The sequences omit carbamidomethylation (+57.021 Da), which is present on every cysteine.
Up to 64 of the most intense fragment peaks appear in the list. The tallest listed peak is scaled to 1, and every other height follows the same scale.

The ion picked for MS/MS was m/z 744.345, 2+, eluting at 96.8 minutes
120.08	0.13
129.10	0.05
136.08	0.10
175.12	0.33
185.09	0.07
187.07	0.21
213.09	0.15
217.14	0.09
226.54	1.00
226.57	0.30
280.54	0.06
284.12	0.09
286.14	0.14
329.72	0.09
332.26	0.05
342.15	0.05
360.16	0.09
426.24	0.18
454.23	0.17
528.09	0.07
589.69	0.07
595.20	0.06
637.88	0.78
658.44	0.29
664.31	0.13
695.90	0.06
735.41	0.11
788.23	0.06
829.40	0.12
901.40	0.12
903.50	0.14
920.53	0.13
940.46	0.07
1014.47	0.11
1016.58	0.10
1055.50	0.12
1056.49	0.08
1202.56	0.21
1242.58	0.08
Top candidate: DAVFDYIMAEASR (99%)
Mods: none
Calculated mass: 1486.6762 Da
Matched intensity: 23%
Cleavages seen: 6 of 12
Residues whose order the peaks leave open: D1-A2, Y6-I7, M8-S12
Peak assignments: 120.08 Imm-F; 136.08 Imm-Y; 175.12 y1+; 187.07 b2+; 286.14 b3+; 664.31 y6+; 940.46 y8+; 1055.50 y9+; 1202.56 y10+

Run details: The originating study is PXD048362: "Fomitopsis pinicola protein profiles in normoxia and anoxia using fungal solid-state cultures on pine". Sample species: Fomitopsis pinicola. Proteolytic enzyme: trypsin. The mass spectrometer was Orbitrap Exploris 480.